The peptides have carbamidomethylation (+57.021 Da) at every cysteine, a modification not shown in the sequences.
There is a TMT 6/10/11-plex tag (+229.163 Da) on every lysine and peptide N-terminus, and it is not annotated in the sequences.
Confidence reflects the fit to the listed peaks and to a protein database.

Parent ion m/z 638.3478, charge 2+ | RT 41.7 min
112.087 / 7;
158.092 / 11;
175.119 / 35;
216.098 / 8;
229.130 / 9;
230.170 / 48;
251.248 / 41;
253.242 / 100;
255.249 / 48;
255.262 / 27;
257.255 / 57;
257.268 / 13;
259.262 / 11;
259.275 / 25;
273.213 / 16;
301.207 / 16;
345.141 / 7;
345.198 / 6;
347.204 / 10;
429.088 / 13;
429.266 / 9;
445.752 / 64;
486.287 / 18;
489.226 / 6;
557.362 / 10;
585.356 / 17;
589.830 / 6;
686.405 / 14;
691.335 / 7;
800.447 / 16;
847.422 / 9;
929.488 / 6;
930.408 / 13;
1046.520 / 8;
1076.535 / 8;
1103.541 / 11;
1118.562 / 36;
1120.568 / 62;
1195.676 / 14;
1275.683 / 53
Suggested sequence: AQGVTNETAR
Assignment confidence: almost certain, 99%
Molecular formula: C49[13C]4H91N16[15N]O19; Calculated monoisotopic mass: 1274.6782 Da; Mass error: +2.3 ppm; Bond coverage: 8 of 9; Species: Cyprinodon variegatus; Neutral mass: 1274.681 Da; Order not fixed by the main ion series: T8-A9
Peak labels:
- imm R-NH3, 112.087
- y1-NH3, 158.092
- y1, 175.119
- y2-NH3, 229.130
- whole tag, 230.170
- a1, 273.213
- b1, 301.207
- internal TNE, 345.141
- y3, 347.204
- b2, 429.266
- b3, 486.287
- a4, 557.362
- b4, 585.356
- b5, 686.405
- y6, 691.335
- b6, 800.447
- y8, 847.422
- b7, 929.488
- prec, 1275.683

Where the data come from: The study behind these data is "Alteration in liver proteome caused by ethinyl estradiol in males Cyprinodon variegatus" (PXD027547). Sample: Cyprinodon variegatus. Recorded for this sample: run type: fraction series; material: liver; sex: male; TMT mix: 5 ethinyl estradiol 100 ng/L pools and 5 solvent control (DMSO) pools; time: 7 days exposure. The digestion used trypsin. Mass spectrometer used: LTQ Orbitrap Elite.